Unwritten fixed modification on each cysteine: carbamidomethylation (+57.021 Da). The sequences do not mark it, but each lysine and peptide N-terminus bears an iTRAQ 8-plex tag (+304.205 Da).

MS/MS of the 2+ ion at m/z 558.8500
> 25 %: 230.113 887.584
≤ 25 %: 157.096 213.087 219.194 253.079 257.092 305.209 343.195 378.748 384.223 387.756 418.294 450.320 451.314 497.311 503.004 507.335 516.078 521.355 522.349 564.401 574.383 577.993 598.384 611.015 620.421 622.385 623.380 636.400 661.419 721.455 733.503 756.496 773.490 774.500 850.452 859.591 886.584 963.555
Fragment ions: 230.113: y2, 343.195: y3, 418.294: b1, 574.383: b3, 661.419: b4, 774.500: b5, 887.584: b6, 213.087: y2-NH3, 756.496: b5-H2O, 859.591: a6, 157.096: GV internal, 305.209: cleaved tag
Peptide candidates: {"LGVSLIPN": "98%"}
Monoisotopic mass: 1115.6857 Da
Mass error: -0.2 ppm
Share of listed intensity explained: 70%
Measured neutral mass: 1115.685 Da

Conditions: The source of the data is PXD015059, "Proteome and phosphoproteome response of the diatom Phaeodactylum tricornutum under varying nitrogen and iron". Organism: Phaeodactylum tricornutum. Conditions of this sample: material: cells. The peptides come from proteins digested with trypsin. Run on LTQ Orbitrap Velos.